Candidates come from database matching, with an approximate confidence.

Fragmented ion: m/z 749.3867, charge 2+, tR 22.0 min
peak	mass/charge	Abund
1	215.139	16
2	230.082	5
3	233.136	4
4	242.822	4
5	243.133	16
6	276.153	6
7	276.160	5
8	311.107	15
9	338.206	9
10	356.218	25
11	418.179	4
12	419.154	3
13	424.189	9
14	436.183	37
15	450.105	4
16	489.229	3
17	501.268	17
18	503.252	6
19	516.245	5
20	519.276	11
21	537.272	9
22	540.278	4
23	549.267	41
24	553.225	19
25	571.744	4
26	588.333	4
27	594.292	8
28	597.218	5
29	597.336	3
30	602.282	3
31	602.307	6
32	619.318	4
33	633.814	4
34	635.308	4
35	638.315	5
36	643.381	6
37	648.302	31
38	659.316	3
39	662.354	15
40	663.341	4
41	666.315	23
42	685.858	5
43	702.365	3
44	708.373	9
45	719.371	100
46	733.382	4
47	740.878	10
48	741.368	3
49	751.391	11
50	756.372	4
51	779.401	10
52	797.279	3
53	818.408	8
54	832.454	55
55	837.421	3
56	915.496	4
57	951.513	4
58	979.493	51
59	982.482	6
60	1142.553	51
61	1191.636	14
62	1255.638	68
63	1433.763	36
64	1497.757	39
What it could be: {"EILYM[Oxidation]IGLLC[Carbamidomethyl]EK": "firm"}
Chemical formula: C67H112N14O20S2; Calculated mass: 1496.7619 Da; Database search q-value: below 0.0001; Measured neutral mass: 1496.759 Da; Order not fixed by the main ion series: E1-I2, E11-K12
Assignments:
- 276.153: y2 +EK
- 436.183: y3 +C[Carbamidomethyl]
- 549.267: y4 +L
- 662.354: y5 +L
- 719.371: y6 +G
- 832.454: y7 +I
- 979.493: y8 +M[Oxidation]
- 1142.553: y9 +Y
- 1255.638: y10 +L
- 243.133: b2 +EI
- 356.218: b3 +L
- 519.276: b4 +Y
- 666.315: b5 +M[Oxidation]
- 779.401: b6 +I
- 418.179: y3-H2O
- 419.154: y3-NH3
- 915.496: y8-CH4SO
- 1191.636: y10-CH4SO
- 619.318: y10-H2O 2+
- 338.206: b3-H2O
- 501.268: b4-H2O
- 648.302: b5-H2O
- 818.408: b7-H2O
- 215.139: a2
- 638.315: a5
- 740.878: p-NH3 2+
- 1497.757: p
- 311.107: int. YM[Oxidation]
- 424.189: int. LYM[Oxidation]
- 516.245: int. LLC[Carbamidomethyl]E
- 537.272: int. ILYM[Oxidation]

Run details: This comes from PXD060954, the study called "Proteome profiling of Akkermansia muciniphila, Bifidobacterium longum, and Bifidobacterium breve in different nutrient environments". The analysed material came from Akkermansia muciniphila ATCC BAA-835. Sample conditions: strain: ATCC BAA-835; treatment: monoculture; medium: BHI base medium; material: cell pellet; time: 24 h. The proteins had been digested by trypsin. The mass spectrometer was timsTOF Pro.